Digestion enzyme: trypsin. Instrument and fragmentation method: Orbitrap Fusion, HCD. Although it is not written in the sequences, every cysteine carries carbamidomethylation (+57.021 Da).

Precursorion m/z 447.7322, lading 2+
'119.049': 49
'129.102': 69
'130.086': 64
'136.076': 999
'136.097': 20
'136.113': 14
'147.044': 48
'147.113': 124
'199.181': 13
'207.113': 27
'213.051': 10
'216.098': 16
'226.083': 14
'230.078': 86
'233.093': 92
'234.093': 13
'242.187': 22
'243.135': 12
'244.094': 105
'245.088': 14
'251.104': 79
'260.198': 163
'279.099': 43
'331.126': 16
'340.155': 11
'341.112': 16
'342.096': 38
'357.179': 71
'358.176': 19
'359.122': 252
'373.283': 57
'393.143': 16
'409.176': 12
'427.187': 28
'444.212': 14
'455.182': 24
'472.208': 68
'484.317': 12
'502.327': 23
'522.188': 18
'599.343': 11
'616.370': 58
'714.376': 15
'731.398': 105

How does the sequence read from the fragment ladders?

Precursor m/z 447.7322, charge 2+, neutral mass 893.450 Da.

y series from the C-terminal end, starting value H2O + H+ (19.018):
y1 147.113: +128.095 = K
y2 260.198: +113.085 = L/I
y3 373.283: +113.085 = L/I
y4 502.327: +129.044 = E
y5 616.370: +114.043 = N
y6 731.398: +115.028 = D
Difference between MH+ and the last y ion: 163.06 = Y

b series, read from the N-terminus, beginning at a proton (1.007):
b2 279.099: +278.092 = a gap consistent with D + Y, or F + M, or M + M(+15.99)
b3 393.143: +114.044 = N
b4 522.188: +129.045 = E
Delta (MH+ - H2O - last b): 354.26 = an unassigned stretch

Record: peptide YDNEILK, matched; mass 893.449 Da, calculated. These steps cannot tell L from I.

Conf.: 99%
Identified fragments: 129.10 [y1-H2O], 130.09 [y1-NH3], 136.08 [Imm-Y], 147.11 [y1], 216.10 [internal NE-CO], 226.08 [internal NE-H2O], 230.08 [internal DN], 242.19 [y2-H2O], 243.14 [internal EI], 244.09 [internal NE], 251.10 [a2], 260.20 [y2], 279.10 [b2], 341.11 [internal DNE-H2O], 357.18 [internal NEI], 359.12 [internal DNE], 373.28 [y3], 393.14 [b3], 472.21 [internal DNEI], 484.32 [y4-H2O], 502.33 [y4], 522.19 [b4], 599.34 [y5-NH3], 616.37 [y5], 714.38 [y6-NH3], 731.40 [y6]